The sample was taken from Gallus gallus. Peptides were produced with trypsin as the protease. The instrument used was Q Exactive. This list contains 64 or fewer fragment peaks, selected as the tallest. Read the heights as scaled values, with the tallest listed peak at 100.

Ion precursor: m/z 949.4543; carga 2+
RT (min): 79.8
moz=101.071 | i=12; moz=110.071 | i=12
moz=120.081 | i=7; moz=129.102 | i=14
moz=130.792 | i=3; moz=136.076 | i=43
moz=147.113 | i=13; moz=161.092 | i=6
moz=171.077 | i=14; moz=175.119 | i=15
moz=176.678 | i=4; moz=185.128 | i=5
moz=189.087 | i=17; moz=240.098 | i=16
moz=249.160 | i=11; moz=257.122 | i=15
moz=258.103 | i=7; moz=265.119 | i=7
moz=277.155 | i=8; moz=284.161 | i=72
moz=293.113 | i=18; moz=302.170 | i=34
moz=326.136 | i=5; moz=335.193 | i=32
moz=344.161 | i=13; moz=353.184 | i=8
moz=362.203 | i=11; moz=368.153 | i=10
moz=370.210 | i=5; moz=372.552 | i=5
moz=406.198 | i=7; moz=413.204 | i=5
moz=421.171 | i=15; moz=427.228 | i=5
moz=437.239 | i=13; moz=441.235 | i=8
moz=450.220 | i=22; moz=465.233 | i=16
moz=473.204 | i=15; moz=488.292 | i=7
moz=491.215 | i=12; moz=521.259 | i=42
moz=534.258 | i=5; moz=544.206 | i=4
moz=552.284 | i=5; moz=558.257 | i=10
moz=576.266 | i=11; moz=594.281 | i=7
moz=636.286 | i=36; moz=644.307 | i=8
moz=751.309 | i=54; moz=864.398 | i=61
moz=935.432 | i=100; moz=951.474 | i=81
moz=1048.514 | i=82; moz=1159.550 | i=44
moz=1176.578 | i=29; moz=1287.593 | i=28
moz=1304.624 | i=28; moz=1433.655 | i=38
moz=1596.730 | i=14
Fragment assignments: y1 +K = 147.113 | y3 +ST = 335.193 | y4 +D = 450.220 | y5 +A = 521.259 | y6 +D = 636.286 | y7 +D = 751.309 | y8 +I = 864.398 | y9 +A = 935.432 | y10 +L = 1048.514 | y11 +Q = 1176.578 | y12 +Q = 1304.624 | y13 +E = 1433.655 | y14 +Y = 1596.730 | b2 +TS = 189.087 | b3 +L = 302.170 | b4 +Y = 465.233 | b5 +E = 594.281 | y1-H2O = 129.102 | y11-NH3 = 1159.550 | y12-NH3 = 1287.593 | y12-NH3++ = 644.307 | b2-H2O = 171.077 | b3-H2O = 284.161 | b5-H2O = 576.266 | a2 = 161.092 | a4 = 437.239 | int. LA = 185.128 | int. LY-CO = 249.160 | int. YE-CO = 265.119 | int. LY = 277.155 | int. YE = 293.113 | int. QQL = 370.210 | int. LYE = 406.198 | int. YEQ = 421.171 | int. LYEQ = 534.258 | immonium Q = 101.071 | immonium Y = 136.076
First choice: TSLYEQQLAIDDADSTK (very high)
Mods: none; Calculated monoisotopic mass: 1896.8953 Da; Precursor mass error: -0.6 ppm; Intensity explained: 77%; Taxon: Gallus gallus; Order taken from the database: T1-S2, S15-T16